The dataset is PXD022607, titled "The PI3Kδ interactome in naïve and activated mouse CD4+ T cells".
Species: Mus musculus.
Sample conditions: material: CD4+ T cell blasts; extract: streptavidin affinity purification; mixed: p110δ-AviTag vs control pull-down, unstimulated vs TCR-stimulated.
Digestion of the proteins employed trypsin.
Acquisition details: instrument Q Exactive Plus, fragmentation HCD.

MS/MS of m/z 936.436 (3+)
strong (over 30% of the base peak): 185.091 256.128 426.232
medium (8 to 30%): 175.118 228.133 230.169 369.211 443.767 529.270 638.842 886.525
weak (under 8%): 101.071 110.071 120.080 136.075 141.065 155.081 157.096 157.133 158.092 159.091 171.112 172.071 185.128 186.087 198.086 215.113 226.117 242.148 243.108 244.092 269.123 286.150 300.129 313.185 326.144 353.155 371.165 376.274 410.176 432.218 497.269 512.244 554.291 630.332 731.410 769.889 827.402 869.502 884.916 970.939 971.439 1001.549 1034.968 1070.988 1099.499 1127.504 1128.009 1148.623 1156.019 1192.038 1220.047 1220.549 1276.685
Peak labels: y1 +R (175.12), y4 +GAE (432.22), y5 +P (529.27), y6 +K(+229.16) (886.53), y6^2 (443.77), y7 +D (1001.55), y8 +F (1148.62), y9 +Q (1276.69), y9^2 (638.84), y11^2 +FD (769.89), y12^2 +D (827.40), y13^2 +D (884.92), y15^2 +GD (970.94), y17^2 +GA (1034.97), y20^2 +GGA (1127.50), y21^2 +G (1156.02), y23^2 +GA (1220.05), b2 +(+42.01)-AA (185.09), b3 +A (256.13), b4 +L (369.21), b5 +G (426.23), b6 +A (497.27), b7 +G (554.29), y1-NH3 (158.09), y2-H2O (286.15), y5-NH3 (512.24), y6-NH3 (869.50), y9-NH3^2 (630.33), a2 (157.10), a3 (228.13), internal-PG (155.08), internal-AL-CO (157.13), internal-LG (171.11), internal-GGG (172.07), internal-AL (185.13), internal-GAG (186.09), internal-PGA (226.12), internal-ALG (242.15), internal-GAGG (243.11), internal-DQ (244.09), internal-AALG (313.19), imm. Q (101.07), imm. F (120.08), tag ion (230.17), y15^2 M+1 (971.44), y20^2 M+1 (1128.01), y23^2 M+1 (1220.55)
Candidates, best first:
  (+42.01)-AAALGAGGGAGAGDDDFDQFDK(+229.16)PGAER (confident, 99%)
Mods: acetylation on the N-terminus and a TMT 6/10/11-plex tag on K22; Formula: C116[13C]4H180N33[15N]O44; Calculated mass: 2806.2997 Da; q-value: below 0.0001; Protein: RNA-binding protein 33 (Rbm33, Q9CXK9); Neutral mass: 2806.286 Da; Residues whose order the peaks leave open: A1-A2, G8-A10, G11-A12, G13-D14, F17-D18, G24-E26